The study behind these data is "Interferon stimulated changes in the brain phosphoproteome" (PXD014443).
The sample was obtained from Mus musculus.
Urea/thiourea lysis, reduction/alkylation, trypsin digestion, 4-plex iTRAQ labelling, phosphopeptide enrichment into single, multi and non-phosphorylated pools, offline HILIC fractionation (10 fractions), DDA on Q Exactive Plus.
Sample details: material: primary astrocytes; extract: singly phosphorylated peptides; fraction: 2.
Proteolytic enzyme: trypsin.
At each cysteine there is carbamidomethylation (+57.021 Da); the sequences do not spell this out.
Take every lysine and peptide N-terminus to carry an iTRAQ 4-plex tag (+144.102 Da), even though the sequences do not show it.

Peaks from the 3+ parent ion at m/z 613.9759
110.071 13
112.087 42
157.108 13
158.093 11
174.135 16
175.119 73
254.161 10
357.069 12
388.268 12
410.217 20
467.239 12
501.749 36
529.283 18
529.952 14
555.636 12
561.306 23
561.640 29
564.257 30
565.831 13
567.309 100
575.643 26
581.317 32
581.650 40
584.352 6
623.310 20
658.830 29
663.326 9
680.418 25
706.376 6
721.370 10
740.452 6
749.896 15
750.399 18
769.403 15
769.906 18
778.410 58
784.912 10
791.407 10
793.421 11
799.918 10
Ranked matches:
1. GSSMGVRNS[+79.9663]PQALRR - 99%
Formula: C68[13C]3H127N27[15N]O25PS; Calculated mass: 1838.9056 Da; Precursor error: +0.1 ppm; Backbone bonds with an ion: 6 of 14; Protein match: Serine/threonine-protein kinase TAO1 (Taok1, Q5F2E8); Taxon: Mus musculus; Observed mass: 1838.906 Da; Stretches of unproven order: G1-G5, P10-R14
What each peak is: y1 175.12, immonium R-NH3 112.09, prec-H3PO4^3+i 581.65, b9-H3PO4^2 501.75, prec-H3PO4^3 581.32, b5 564.26, y11-NH3^2 658.83, b7^2 410.22, a1 174.14, y1-H2O 157.11, b8^2 467.24, y1-NH3 158.09, b6 663.33, y6 740.45